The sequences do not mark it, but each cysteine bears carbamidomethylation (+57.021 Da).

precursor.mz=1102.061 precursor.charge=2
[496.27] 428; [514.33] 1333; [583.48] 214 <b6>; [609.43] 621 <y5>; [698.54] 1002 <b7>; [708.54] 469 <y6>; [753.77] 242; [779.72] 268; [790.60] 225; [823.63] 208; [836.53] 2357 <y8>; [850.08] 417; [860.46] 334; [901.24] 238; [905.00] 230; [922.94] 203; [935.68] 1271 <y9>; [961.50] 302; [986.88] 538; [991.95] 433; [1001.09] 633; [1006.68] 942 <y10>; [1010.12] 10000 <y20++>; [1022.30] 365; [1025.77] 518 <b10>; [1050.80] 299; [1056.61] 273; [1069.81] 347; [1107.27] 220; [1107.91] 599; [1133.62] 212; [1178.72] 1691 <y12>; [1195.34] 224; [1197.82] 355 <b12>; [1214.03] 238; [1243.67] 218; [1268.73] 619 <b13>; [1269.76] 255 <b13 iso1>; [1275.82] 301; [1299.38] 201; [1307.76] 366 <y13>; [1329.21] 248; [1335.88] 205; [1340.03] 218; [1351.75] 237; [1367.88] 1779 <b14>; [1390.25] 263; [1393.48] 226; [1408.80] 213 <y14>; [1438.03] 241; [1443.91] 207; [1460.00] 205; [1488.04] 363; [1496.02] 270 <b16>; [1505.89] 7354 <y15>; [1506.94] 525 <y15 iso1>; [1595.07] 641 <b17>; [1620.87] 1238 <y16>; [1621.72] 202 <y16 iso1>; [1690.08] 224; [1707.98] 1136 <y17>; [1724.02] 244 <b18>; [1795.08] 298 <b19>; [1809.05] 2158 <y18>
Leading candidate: LAPITSDPTEATAVGAVEAS[Formyl]FK
Probability correct: 85%
Next best: something unlisted (prob. 15%)
Modifications: formylation on S20
Formula: C97H155N23O35
Matched intensity: 75%
Backbone bonds with an ion: 15 of 21
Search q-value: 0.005
Organism: Homo sapiens
Precursor neutral mass: 2202.107 Da

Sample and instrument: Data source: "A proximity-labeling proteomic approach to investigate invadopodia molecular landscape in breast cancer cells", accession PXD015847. Species sampled: Homo sapiens. Sample details: strain: MDA-MB-231; material: cells; extract: avidin pulldown of biotinylated proteins. Protease: trypsin. Spectra were acquired on LTQ Orbitrap Velos. Low-resolution MS/MS; allow 0.5 m/z on fragment masses.